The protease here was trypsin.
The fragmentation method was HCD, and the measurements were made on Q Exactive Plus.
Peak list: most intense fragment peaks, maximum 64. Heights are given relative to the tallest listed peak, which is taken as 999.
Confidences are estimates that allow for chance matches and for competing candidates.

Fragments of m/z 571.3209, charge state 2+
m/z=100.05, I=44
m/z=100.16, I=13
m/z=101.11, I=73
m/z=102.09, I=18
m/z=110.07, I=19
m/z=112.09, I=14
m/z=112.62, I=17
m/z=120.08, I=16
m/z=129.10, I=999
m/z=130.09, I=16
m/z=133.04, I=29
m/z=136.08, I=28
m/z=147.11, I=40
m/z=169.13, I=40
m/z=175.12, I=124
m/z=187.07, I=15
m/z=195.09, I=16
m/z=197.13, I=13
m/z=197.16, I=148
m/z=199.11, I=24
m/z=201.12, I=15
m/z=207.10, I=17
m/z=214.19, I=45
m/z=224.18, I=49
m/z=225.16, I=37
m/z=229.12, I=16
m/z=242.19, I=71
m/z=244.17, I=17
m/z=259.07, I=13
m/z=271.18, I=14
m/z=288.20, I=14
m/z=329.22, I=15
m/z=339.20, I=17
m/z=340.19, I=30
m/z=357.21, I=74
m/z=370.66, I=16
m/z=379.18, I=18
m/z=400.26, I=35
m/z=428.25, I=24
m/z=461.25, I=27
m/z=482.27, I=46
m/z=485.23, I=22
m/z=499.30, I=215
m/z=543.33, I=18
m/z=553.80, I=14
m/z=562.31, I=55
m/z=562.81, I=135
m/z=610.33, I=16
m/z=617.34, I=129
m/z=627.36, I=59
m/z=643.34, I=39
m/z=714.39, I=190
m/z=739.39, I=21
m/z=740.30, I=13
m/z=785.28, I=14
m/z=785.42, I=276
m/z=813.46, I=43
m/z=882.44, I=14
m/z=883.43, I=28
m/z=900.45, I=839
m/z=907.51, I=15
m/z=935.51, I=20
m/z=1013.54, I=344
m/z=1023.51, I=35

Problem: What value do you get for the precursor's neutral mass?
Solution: Taking the proton mass 1.00728 off the m/z and then multiplying by 2 gives 1140.627 Da.

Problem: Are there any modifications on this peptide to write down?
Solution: Nope.

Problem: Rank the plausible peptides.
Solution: KIDASQPNLR, 99%

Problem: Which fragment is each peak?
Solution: 101.11 is a(1); 112.09 is R-NH3 immonium; 175.12 is y(1); 187.07 is int. DA; 201.12 is int. ID-CO; 214.19 is a(2); 224.18 is b(2)-H2O; 225.16 is b(2)-NH3; 229.12 is int. ID; 242.19 is b(2); 271.18 is y(2)-NH3; 288.20 is y(2); 329.22 is a(3); 339.20 is b(3)-H2O; 340.19 is b(3)-NH3; 357.21 is b(3); 400.26 is a(4); 428.25 is b(4); 482.27 is y(4)-NH3; 499.30 is y(4); 562.31 is prec-H2O++; 562.81 is prec-NH3++; 610.33 is y(5)-NH3; 627.36 is y(5); 643.34 is b(6); 714.39 is y(6); 785.42 is y(7); 882.44 is y(8)-H2O; 883.43 is y(8)-NH3; 900.45 is y(8); 1013.54 is y(9)

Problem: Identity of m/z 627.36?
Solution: m/z 627.36 represents y(5), namely the last 5 residues (QPNLR), charge 1+.